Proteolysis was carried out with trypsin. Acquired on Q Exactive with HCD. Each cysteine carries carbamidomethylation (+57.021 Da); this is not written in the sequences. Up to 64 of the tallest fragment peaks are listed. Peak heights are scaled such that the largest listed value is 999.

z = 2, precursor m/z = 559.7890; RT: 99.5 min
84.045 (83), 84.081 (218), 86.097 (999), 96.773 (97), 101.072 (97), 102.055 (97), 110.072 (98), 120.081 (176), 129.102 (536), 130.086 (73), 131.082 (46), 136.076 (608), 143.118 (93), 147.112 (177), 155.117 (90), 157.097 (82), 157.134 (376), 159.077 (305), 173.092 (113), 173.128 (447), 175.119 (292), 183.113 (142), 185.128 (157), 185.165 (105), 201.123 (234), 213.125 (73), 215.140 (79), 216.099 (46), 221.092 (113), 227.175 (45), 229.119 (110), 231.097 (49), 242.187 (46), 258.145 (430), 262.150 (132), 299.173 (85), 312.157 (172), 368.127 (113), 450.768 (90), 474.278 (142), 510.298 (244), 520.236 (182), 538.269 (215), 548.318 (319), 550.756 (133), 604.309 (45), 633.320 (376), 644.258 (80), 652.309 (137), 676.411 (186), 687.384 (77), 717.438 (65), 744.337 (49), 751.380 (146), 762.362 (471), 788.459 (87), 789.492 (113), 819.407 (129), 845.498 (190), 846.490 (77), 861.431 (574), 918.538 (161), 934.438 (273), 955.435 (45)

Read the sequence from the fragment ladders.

Neutral mass 1117.563 Da (precursor m/z 559.7890, 2+).

In the y series, reading runs from the C-terminus and begins at water plus a proton (19.018):
y1 175.119: +156.101 = R
y2 262.150: +87.031 = S
y4 520.236: +258.086 = perhaps E + E
y5 633.320: +113.084 = L/I
y6 762.362: +129.042 = E
y7 861.431: +99.069 = V
Difference between MH+ and the last y ion: 257.14 = possibly E + K, or R + T (order not shown)

Series: b; read from: N-terminus; start: a proton (1.007):
b2 159.077: +158.070 = possibly A + S, or G + T (order not shown)
b3 258.145: +99.068 = V

Sequence with mass gaps: [gap 158.070]VVEL[gap 258.086]SR. L stands for leucine or isoleucine, which have the same mass.

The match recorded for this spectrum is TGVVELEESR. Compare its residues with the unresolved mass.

Gap 158.070 -> TG (158.069)
Gap 258.086 -> EE (258.085)
Whole peptide: calculated 1117.562 Da, measured 1117.563.

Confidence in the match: very high
Fragment ions: 84.045 [imm(E-18)], 86.097 [imm(L/I)], 102.055 [imm(E)], 131.082 [a2], 159.077 [b2], 175.119 [y1], 258.145 [b3], 262.150 [y2], 520.236 [y4], 633.320 [y5], 762.362 [y6], 861.431 [y7]